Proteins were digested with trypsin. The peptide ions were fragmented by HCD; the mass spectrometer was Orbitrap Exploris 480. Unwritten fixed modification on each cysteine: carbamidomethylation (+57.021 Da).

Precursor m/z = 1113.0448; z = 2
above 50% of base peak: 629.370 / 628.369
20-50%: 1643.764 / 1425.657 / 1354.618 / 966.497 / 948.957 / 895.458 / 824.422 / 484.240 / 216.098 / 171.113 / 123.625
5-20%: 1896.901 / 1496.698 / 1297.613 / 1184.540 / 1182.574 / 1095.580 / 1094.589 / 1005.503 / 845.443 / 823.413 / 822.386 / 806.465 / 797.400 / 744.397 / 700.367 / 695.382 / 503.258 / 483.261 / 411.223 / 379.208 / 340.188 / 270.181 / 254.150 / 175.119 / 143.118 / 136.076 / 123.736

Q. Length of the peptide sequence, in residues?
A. The peptide has 20 residues.

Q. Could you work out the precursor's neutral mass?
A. It comes to 2224.075 Da, via (m/z − 1.00728) × 2.

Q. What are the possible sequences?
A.
#1 TNLPGVFAAGDCTN[Deamidated]KWIGFR - 98%

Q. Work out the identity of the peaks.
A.
y1: 175.119
b2: 216.098
internal PGV: 254.150
y3: 379.208
b5: 483.261
y6: 806.465
y14^2: 822.386
y17^2: 948.957
y18^2: 1005.503
y9: 1182.574
y10: 1297.613
y11: 1354.618
y12: 1425.657
y13: 1496.698
y14: 1643.764
y17: 1896.901

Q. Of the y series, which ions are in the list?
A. y1, y3, y6, y9, y10, y11, y12, y13, y14, y17 and y18.

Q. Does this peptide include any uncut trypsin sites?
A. Missed sites: 1, after K15.